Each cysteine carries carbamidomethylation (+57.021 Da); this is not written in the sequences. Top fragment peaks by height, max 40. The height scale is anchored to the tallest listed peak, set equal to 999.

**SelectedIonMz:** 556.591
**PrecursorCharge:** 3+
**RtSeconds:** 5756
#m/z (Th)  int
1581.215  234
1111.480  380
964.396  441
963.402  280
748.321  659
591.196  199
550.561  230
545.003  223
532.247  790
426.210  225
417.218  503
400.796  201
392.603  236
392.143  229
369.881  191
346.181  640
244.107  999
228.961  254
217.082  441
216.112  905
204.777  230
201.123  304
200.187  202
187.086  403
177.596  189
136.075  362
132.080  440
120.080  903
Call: GWLSLFSESEN[Deamidated]AGNR
Chance of being right: 0.99
Monoisotopic mass: 1666.7587 Da; Backbone bonds with an ion: 7 of 14; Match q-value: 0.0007; Precursor neutral mass: 1666.751 Da; Residues the ladder does not order: G1-W2, L3-L5, S7-E8, S9-E10, G13-R15
Fragment assignments:
b2: 244.107
a2: 216.112
Imm-F: 120.080
y5: 532.247
y7: 748.321
y3: 346.181
y4: 417.218
internal SE: 217.082
y9: 964.396
y10: 1111.480
internal LS: 201.123
b4-H2O: 426.210

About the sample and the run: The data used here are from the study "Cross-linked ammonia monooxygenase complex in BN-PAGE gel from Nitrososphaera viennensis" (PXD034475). Sampled organism(s): Nitrososphaera viennensis EN76. Experimental condition: strain: EN76; material: membrane protein complex (ammonia monooxygenase band); treatment: DSSO cross-linking; medium: freshwater medium with ammonium chloride and pyruvate, continuous culture; extract: DDM membrane extract, BN-PAGE band 7. Enzymatic digestion was performed using trypsin. The instrument was Q Exactive HF, and the fragmentation method was HCD.